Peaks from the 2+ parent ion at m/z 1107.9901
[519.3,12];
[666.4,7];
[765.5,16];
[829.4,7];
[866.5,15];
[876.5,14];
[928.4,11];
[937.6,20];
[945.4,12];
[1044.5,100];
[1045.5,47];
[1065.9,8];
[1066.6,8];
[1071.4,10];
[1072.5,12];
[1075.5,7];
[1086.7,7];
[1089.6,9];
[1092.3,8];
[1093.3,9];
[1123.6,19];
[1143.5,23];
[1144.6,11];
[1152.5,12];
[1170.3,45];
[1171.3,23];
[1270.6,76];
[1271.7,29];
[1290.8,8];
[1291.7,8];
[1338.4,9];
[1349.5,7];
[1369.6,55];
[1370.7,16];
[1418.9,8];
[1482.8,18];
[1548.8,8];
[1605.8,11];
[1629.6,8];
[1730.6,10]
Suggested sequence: APNSDTFIVFGEATMDDSAAR
Confidence in the match: 0.90
Alternatives: -
Modifications: none; Molecular formula: C94H143N25O35S; Theoretical neutral mass: 2213.9899 Da; Backbone bonds with an ion: 11 of 20
Marked peaks: [(519.3, "y5"), (765.5, "y7"), (829.4, "b8-NH3"), (866.5, "y8"), (928.4, "b9-NH3"), (937.6, "y9"), (945.4, "b9"), (1066.6, "y10"), (1072.5, "y20 2+"), (1075.5, "b10-NH3"), (1123.6, "y11"), (1270.6, "y12"), (1271.7, "y12 iso1"), (1349.5, "b13"), (1369.6, "y13"), (1370.7, "y13 iso1"), (1482.8, "y14"), (1629.6, "y15")]

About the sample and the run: The sample: organism: Thraustochytrium sp; strain: ATCC 26185; material: cells; treatment: NaCl 0 g/L. Digestion of the proteins employed trypsin. The method of fragmentation was CID. Fragment tolerance: 0.5 m/z.